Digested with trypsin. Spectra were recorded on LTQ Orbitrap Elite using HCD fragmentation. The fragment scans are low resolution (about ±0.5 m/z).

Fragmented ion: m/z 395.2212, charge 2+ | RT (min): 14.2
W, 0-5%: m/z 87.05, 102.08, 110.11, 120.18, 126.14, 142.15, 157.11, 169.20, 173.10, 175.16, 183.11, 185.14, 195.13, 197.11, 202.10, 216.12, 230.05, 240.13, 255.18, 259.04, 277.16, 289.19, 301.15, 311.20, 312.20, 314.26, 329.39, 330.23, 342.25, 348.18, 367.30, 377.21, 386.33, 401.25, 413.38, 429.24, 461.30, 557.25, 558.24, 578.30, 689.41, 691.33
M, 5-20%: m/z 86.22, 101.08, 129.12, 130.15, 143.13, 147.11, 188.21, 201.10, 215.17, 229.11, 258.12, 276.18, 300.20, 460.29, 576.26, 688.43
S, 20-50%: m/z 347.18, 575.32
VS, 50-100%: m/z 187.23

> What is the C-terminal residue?
It is lysine (K).

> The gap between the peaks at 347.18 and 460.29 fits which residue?
The gap amounts to 113.11; the matching residue is leucine or isoleucine (L/I) at residue mass 113.08.

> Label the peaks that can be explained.
y_1 147.11, y_2 276.18, y_3 347.18, y_4 460.29, y_5 575.32, y_6 688.43, b_2 215.17, y_1-H2O 129.12, y_2-H2O 258.12, y_5-NH3 558.24, b_2-H2O 197.11, a_2 187.23, imm. L/I 86.22, y_4 isotope 461.30, y_5 isotope 576.26, y_6 isotope 689.41

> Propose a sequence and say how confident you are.
#1 TLDIAEK [0.98]

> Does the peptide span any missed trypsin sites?
Zero.

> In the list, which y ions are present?
y1, y2, y3, y4, y5 and y6.

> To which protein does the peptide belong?
Transcriptional regulator, AbrB family (Ccel_0164, B8I4J8, Ruminiclostridium cellulolyticum), residues 25 to 31.

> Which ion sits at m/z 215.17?
m/z 215.17 is labelled b_2, which refers to the first 2 residues (TL), charge 1+.